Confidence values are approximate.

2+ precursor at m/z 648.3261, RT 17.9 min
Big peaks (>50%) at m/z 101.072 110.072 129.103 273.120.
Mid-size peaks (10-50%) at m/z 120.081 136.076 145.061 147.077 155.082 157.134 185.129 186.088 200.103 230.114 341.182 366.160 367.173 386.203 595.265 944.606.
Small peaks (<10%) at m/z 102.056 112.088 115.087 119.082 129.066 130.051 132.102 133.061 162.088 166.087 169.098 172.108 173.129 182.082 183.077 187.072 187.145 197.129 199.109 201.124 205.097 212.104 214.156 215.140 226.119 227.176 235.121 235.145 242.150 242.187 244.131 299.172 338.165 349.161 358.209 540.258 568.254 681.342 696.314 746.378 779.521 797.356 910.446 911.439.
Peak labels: 101.07 = immonium Q, 110.07 = immonium H, 133.06 = y1, 145.06 = b2, 212.10 = y2-H2O, 230.11 = y2, 273.12 = b3, 299.17 = GQL internal, 349.16 = y3-H2O, 358.21 = a4, 366.16 = PMH internal, 367.17 = y3, 386.20 = b4, 595.27 = y5, 696.31 = y6, 797.36 = y7, 910.45 = y8
Candidate: SGQLITTPMHPN
Confidence in the match: secure, 99%
Modifications: none; Mass error: +2.8 ppm; Matched intensity: 42%; Cleavages seen: 9 of 11; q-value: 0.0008; Species: Nitrospira moscoviensis; Measured neutral mass: 1294.638 Da; Specificity: one end was not made by the enzyme

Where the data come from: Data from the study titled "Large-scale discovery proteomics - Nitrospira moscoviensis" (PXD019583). The specimen is from Nitrospira moscoviensis. Recorded for this sample: strain: M-1; genome: NZ_CP011801.1; material: cells; medium: NOB mineral salts medium with nitrite; setting: membrane bioreactor, steady state; extract: membrane protein fraction (DDM solubilised). Peptides were produced with chymotrypsin as the protease. The experiment used Q Exactive as its mass spectrometer.